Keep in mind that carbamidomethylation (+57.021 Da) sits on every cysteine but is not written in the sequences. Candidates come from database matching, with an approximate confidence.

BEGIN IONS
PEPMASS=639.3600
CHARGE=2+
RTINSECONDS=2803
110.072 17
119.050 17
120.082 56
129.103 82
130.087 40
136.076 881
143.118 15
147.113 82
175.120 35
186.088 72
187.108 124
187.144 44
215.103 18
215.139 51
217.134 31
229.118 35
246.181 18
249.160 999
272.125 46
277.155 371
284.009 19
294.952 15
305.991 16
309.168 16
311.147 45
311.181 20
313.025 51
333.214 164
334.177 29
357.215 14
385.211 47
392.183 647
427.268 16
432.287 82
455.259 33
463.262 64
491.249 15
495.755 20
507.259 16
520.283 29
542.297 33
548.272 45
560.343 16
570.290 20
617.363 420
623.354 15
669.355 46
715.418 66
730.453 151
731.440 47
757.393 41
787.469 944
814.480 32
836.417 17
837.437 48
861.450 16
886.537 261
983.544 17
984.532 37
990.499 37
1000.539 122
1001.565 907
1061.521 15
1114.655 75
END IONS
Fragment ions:
y1 147.11
y2 246.18
y3 333.21
y4 432.29
y5 560.34
y6 617.36
y7 730.45
y8 787.47
y9 886.54
y10 1001.57
y11 1114.66
b2 277.16
b3 392.18
b4 491.25
b5 548.27
y1-H2O 129.10
y1-NH3 130.09
y7-NH3^2 357.22
y10-NH3 984.53
a2 249.16
int. GQ 186.09
int. VS 187.11
int. DV 215.10
int. LD 229.12
int. DVG 272.13
int. LDVG 385.21
imm. Y 136.08
Plausible peptides: {"YLDVGIGQVSVK": 0.99}
Molecular formula: C58H96N14O18 | Theoretical neutral mass: 1276.7027 Da | Matched intensity: 84% | Organism: Homo sapiens | Observed mass: 1276.705 Da

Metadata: Organism(s): Homo sapiens. MS2 fragmentation method: HCD.